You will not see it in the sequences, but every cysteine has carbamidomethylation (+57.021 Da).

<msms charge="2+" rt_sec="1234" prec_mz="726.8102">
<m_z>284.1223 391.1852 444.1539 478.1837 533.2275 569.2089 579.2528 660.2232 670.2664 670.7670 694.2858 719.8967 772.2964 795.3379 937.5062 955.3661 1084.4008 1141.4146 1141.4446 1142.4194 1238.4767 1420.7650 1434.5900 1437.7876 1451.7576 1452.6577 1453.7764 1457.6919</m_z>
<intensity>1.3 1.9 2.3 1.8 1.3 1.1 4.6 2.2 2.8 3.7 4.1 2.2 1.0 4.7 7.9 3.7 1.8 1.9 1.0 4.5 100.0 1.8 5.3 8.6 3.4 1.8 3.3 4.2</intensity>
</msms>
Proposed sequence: LTPGECTDGMSER
Chance of being right: 99%
Mods: only the fixed ones
Theoretical neutral mass: 1451.6021 Da
Precursor mass error: +2.6 ppm
Share of listed intensity explained: 72%
Bond coverage: 8 of 12
Species: Caulobacter vibrioides
Precursor neutral mass: 1451.606 Da
Peaks accounted for: 579.2528: y5, 694.2858: y6, 795.3379: y7, 955.3661: y8, 478.1837: y8 2+, 1084.4008: y9, 1141.4146: y10, 1238.4767: y11, 670.2664: y12 2+, 284.1223: int. PGE, 444.1539: int. PGEC, 670.7670: y12 2+ 13C

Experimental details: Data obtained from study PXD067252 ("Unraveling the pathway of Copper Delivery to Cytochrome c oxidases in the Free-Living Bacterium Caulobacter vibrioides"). The sample was obtained from Caulobacter vibrioides NA1000. Sample details: strain: NA1000; material: whole cells. Proteins were subjected to digestion with trypsin. The mass spectrometer used for acquisition was timsTOF Pro.